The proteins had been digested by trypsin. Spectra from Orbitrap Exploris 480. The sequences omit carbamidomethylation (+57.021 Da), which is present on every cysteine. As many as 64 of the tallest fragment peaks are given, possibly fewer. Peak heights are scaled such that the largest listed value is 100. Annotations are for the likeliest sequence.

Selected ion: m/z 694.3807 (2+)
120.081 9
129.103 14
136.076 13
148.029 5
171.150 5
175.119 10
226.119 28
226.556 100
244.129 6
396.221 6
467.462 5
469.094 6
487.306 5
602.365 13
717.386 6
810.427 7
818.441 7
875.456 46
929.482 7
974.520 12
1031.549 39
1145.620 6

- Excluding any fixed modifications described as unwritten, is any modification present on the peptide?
  No, there is none to report.

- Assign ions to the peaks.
  175.12 (y1) | 226.12 (b3-H2O) | 244.13 (b3) | 396.22 (b5-H2O) | 602.37 (y6) | 717.39 (y7) | 818.44 (y8) | 875.46 (y9) | 974.52 (y10) | 1031.55 (y11)

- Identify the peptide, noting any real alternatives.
  GSVLGVGTDLGGSIR
Conf.: 0.99

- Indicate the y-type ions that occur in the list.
  y1, y6, y7, y8, y9, y10 and y11.